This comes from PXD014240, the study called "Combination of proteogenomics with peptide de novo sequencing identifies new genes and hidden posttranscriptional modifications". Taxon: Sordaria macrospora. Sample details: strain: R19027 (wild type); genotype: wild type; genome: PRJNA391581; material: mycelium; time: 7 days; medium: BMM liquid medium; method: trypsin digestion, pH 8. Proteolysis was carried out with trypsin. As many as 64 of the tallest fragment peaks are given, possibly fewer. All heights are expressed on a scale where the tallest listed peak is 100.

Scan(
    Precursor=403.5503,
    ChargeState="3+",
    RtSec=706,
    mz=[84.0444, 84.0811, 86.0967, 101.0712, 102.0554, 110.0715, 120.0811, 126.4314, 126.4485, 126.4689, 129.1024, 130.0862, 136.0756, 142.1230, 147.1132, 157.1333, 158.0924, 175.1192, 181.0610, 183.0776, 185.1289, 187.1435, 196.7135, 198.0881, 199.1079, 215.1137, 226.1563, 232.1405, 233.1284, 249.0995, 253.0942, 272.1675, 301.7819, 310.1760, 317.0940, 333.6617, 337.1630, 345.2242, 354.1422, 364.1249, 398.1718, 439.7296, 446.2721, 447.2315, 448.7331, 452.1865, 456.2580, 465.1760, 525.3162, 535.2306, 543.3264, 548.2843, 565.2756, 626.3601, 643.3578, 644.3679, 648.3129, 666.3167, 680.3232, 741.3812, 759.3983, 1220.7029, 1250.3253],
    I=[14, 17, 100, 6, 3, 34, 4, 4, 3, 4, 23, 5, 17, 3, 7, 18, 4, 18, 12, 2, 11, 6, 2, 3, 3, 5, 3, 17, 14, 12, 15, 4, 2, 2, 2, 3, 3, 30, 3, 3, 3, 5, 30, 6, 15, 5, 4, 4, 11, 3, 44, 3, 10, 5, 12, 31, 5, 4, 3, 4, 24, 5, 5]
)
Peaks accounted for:
  175.1192 y1 +R
  232.1405 y2 +G
  345.2242 y3 +L
  446.2721 y4 +T
  543.3264 y5 +P
  272.1675 y5++
  644.3679 y6 +T
  759.3983 y7 +D
  448.7331 y8++ +H
  548.2843 y10++ +AQ
  185.1289 b2 +LA
  565.2756 b5 +QHD
  666.3167 b6 +T
  333.6617 b6++
  158.0924 y1-NH3
  215.1137 y2-NH3
  525.3162 y5-H2O
  626.3601 y6-H2O
  741.3812 y7-H2O
  439.7296 y8-H2O++
  648.3129 b6-H2O
  157.1333 a2
  199.1079 internal-TP
  253.0942 internal-HD
  337.1630 internal-AQH
  354.1422 internal-HDT
  452.1865 internal-AQHD
  84.0444 immonium Q-NH3
  86.0967 immonium L/I
  101.0712 immonium Q
  110.0715 immonium H
Match: LAQHDTPTLGR (99%)
Modified residues: none; Calculated mass: 1207.6309 Da; Explained intensity: 71%; Cleavages seen: 10 of 10; Organism: Sordaria macrospora; Neutral mass: 1207.629 Da